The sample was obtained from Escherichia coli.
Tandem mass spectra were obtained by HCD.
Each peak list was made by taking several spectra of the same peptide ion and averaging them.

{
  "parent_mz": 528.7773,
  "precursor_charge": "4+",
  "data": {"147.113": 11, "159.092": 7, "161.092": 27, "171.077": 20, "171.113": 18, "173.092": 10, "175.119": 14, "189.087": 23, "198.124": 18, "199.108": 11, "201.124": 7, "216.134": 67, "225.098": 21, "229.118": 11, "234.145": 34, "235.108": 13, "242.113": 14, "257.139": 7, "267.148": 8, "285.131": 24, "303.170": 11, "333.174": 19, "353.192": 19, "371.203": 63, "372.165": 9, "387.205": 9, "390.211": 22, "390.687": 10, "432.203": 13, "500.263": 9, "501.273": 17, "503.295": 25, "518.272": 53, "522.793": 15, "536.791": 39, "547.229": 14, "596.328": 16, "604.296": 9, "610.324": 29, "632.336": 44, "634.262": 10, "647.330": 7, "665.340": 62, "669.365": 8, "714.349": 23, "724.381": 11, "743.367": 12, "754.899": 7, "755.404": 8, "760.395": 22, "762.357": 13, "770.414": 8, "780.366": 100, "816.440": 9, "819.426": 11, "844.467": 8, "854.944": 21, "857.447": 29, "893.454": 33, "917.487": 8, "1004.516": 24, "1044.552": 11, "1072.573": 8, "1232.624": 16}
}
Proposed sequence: SKSTAEIRQAFLDFFHSK - confident, 99%
Intensity explained: 71%; Cleavages seen: 14 of 17; Source protein: Alanine--tRNA ligase (alaS, P00957); Residues: 2-19
Ions assigned:
ion	m/z
y1	147.113
y2	234.145
y3	371.203
y4	518.272
y5	665.340
y5^2+	333.174
y6	780.366
y6^2+	390.687
y7	893.454
y12^2+	754.899
y13^2+	819.426
y14^2+	854.944
b2	216.134
b3	303.170
b6	604.296
b9^2+	501.273
b10	1072.573
b10^2+	536.791
b11^2+	610.324
b13^2+	724.381
y3-18	353.192
y4-18	500.263
y5-18	647.330
y6-18	762.357
y17-17^2+	1004.516
b2-18	198.124
b2-17	199.108
internal-ST-28	161.092
internal-ST-18	171.077
internal-TA	173.092
internal-ST	189.087
internal-LD-28	201.124
internal-HS	225.098
internal-LD	229.118
internal-FH-28	257.139
internal-FH	285.131
internal-FHS	372.165
internal-FFH	432.203
internal-DFFH	547.229
y12^2+ iso1	755.404